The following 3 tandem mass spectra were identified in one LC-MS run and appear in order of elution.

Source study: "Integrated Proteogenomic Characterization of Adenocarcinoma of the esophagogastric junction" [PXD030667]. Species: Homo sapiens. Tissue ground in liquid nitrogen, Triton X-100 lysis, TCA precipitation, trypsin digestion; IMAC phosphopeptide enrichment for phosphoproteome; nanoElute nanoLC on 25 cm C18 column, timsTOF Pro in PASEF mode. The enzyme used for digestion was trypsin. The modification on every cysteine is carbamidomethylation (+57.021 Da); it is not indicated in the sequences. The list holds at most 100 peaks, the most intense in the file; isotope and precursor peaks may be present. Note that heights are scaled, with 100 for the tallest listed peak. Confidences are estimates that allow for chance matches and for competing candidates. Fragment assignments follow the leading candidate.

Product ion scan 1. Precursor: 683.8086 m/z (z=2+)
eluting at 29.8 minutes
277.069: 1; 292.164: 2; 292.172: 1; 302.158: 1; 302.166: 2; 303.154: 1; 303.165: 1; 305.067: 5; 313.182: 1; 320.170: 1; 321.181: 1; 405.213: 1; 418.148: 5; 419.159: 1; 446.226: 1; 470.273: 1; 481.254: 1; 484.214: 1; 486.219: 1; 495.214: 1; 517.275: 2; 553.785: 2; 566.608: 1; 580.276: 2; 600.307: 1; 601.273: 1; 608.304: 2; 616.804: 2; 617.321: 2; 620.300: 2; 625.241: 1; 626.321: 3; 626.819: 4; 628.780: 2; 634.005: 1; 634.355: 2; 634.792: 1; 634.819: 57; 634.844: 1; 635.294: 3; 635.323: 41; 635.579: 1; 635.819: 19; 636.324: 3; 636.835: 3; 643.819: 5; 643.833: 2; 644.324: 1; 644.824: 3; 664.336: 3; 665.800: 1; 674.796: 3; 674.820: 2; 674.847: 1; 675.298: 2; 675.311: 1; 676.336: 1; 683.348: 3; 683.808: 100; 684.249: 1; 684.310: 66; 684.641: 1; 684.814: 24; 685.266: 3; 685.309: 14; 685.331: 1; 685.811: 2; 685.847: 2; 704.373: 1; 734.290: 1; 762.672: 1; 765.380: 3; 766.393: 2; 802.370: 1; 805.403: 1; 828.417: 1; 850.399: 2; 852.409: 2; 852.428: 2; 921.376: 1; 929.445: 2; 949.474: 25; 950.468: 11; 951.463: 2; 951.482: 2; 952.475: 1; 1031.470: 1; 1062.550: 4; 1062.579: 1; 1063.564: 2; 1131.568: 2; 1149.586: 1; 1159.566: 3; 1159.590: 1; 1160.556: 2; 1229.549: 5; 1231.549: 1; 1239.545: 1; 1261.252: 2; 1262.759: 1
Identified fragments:
m/z 517.275: y5
m/z 664.336: y6
m/z 765.380: y7
m/z 852.428: y8
m/z 949.474: y9
m/z 1062.550: y10
m/z 1229.549: y11
m/z 305.067: b2
m/z 418.148: b3
m/z 921.376: b8
m/z 1131.568: y11-H3PO4
m/z 320.170: b3-H3PO4
m/z 303.154: b6-H3PO4++
m/z 277.069: a2
m/z 634.819: parent-H3PO4++
m/z 674.796: parent-H2O++
m/z 675.311: parent-NH3++
m/z 683.808: parent++
m/z 635.323: parent-H3PO4++ 13C
m/z 635.819: parent-H3PO4++ 13C2
m/z 636.324: parent-H3PO4++ 13C3
m/z 675.298: parent-H2O++ 13C
m/z 684.310: parent++ 13C
m/z 684.814: parent++ 13C2
m/z 685.309: parent++ 13C3
Best candidate: HS[+79.9663]LPSTFASSPR (confident)
Modified residues: phosphorylation on S2
Monoisotopic mass: 1365.6078 Da
Protein match: Keratinocyte differentiation factor 1 (KDF1, Q8NAX2)
Taxon: Homo sapiens

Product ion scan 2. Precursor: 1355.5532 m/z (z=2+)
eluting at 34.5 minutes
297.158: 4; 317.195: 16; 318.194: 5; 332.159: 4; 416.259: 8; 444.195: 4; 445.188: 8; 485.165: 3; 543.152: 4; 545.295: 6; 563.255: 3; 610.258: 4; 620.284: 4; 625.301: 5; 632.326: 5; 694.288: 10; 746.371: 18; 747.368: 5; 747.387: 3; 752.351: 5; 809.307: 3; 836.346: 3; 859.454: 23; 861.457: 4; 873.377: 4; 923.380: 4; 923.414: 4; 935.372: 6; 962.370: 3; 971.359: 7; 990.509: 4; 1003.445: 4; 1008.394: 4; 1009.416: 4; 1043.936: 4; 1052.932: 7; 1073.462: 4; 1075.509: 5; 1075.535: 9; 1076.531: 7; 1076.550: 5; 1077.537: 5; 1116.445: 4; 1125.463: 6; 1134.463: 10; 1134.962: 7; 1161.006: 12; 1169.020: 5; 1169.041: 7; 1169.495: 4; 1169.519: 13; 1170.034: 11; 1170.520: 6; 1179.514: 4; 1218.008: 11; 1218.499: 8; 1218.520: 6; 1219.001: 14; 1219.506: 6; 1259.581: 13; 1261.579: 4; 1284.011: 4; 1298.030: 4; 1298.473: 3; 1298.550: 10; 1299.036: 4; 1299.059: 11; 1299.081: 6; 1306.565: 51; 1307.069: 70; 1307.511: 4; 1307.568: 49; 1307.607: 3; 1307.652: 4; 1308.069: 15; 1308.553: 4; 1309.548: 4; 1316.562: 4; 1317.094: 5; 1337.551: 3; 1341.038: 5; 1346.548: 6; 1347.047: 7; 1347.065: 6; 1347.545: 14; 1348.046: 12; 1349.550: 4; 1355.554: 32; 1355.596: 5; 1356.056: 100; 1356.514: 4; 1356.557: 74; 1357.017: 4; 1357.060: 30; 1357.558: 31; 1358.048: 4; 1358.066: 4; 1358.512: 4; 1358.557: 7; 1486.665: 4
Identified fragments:
m/z 317.195: y3
m/z 416.259: y4
m/z 545.295: y5
m/z 632.326: y6
m/z 746.371: y7
m/z 859.454: y8
m/z 1075.535: y10
m/z 923.380: y16++
m/z 1169.495: y21++
m/z 1218.008: y22++
m/z 444.195: b5
m/z 694.288: b7
m/z 1259.581: y12-H3PO4
m/z 1003.445: y19-H3PO4++
m/z 1043.936: y19-NH3++
m/z 1125.463: y20-NH3++
m/z 1169.020: y22-H3PO4++
m/z 962.370: b10-NH3
m/z 1306.565: parent-H3PO4++
m/z 1346.548: parent-H2O++
m/z 1355.554: parent++
m/z 332.159: PAY internal
m/z 445.188: DSEL internal
m/z 747.368: y7 13C
m/z 1076.531: y10 13C
m/z 1077.537: y10 13C2
m/z 1218.499: y22++ 13C
m/z 1218.520: y22++ 13C
m/z 1219.001: y22++ 13C2
m/z 1219.506: y22++ 13C3
m/z 1307.069: parent-H3PO4++ 13C
m/z 1307.568: parent-H3PO4++ 13C2
m/z 1308.069: parent-H3PO4++ 13C3
m/z 1347.047: parent-H2O++ 13C
m/z 1347.545: parent-H2O++ 13C2
m/z 1348.046: parent-H2O++ 13C3
m/z 1356.056: parent++ 13C
m/z 1356.557: parent++ 13C2
m/z 1357.060: parent++ 13C3
Best candidate: GSMPAYSGNNMDKS[+79.9663]DSELNSEVAAR (confident)
Modified residues: phosphorylation on S14
Monoisotopic mass: 2709.1048 Da
Protein match: Plasma membrane ascorbate-dependent reductase CYBRD1 (CYBRD1, Q53TN4)
Taxon: Homo sapiens

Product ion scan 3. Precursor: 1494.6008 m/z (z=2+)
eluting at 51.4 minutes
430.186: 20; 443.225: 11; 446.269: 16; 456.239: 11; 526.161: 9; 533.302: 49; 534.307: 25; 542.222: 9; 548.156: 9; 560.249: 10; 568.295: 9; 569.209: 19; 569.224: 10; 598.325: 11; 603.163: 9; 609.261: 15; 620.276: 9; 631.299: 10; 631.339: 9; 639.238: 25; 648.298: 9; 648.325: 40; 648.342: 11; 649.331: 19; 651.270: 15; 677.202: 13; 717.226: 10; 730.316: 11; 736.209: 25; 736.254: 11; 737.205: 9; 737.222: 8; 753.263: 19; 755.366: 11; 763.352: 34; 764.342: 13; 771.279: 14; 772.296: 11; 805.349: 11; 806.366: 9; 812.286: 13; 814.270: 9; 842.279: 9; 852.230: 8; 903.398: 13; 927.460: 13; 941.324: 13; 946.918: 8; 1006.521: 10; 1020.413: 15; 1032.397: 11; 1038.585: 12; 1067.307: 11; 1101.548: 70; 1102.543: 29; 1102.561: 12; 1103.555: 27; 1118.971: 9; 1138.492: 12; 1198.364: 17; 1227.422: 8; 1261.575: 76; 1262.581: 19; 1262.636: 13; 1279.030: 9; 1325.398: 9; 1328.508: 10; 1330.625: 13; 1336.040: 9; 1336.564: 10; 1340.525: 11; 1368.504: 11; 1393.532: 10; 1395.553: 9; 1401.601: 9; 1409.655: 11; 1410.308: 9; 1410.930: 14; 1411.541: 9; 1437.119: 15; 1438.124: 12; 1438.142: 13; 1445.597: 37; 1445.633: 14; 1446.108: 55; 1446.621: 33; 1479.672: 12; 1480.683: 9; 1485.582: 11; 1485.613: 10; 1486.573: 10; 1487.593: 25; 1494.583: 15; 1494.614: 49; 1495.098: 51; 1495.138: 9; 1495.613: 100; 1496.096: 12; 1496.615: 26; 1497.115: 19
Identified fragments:
m/z 446.269: y4
m/z 533.302: y5
m/z 648.325: y6
m/z 763.352: y7
m/z 1101.548: y10
m/z 1261.575: y11
m/z 1479.672: y13
m/z 1279.030: y22++
m/z 1336.040: y23++
m/z 569.209: b5
m/z 736.209: b6
m/z 1067.307: b9
m/z 1325.398: b11
m/z 631.299: y6-NH3
m/z 753.263: b7-H3PO4
m/z 1227.422: b11-H3PO4
m/z 1411.541: b13-H3PO4
m/z 1445.597: parent-H3PO4++
m/z 1485.582: parent-H2O++
m/z 534.307: y5 13C
m/z 649.331: y6 13C
m/z 1102.543: y10 13C
m/z 1102.561: y10 13C
m/z 1103.555: y10 13C2
m/z 1262.581: y11 13C
m/z 1446.108: parent-H3PO4++ 13C
m/z 1446.621: parent-H3PO4++ 13C2
m/z 1480.683: y13 13C
Best candidate: AMDNHS[+79.9663]DSEEELAAFCPQLDDSTVAR (probable); or AMDNHSDS[+79.9663]EEELAAFCPQLDDSTVAR (unlikely)
Modified residues: phosphorylation on S6
Monoisotopic mass: 2987.1950 Da
Protein match: Reticulophagy regulator 3 (RETREG3, Q86VR2)
Taxon: Homo sapiens